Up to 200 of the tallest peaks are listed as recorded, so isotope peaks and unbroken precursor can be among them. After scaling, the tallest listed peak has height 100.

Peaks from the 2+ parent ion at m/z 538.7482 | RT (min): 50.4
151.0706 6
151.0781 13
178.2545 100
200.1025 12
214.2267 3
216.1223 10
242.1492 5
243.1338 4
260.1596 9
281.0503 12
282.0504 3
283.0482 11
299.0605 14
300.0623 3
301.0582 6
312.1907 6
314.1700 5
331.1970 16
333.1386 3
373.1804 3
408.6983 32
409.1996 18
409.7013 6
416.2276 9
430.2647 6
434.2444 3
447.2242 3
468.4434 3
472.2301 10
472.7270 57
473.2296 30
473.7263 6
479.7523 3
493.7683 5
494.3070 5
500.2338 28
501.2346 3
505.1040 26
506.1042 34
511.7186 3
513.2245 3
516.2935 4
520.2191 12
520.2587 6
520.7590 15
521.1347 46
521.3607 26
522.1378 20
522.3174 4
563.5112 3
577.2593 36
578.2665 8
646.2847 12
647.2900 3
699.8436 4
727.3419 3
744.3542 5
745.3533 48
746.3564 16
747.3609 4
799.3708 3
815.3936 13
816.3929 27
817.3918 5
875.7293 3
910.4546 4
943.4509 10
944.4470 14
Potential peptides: {"ELEQPFAQD": 0.90}
Molecular formula: C47H69N11O18
Precursor mass error: -0.3 ppm
Explained intensity: 12%
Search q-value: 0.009
Order not fixed by the main ion series: E1-L2, E3-Q4, P5-F6
Interpreted peaks:
ion	m/z
b2	243.1338
y3	333.1386
b4	500.2338
b4 isotope	501.2346
y5	577.2593
y5 isotope	578.2665
b6	744.3542
b7	815.3936
b8	943.4509

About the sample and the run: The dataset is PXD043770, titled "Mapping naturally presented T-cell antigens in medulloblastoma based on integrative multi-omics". The biological material was derived from Homo sapiens. The sample: material: brain tumor tissue; clinical group: medulloblastoma; extract: HLA class I immunoprecipitation (W6/32). The analysis was done without digesting the sample with a protease. Precursors were fragmented using CID; instrument: Orbitrap Fusion Lumos.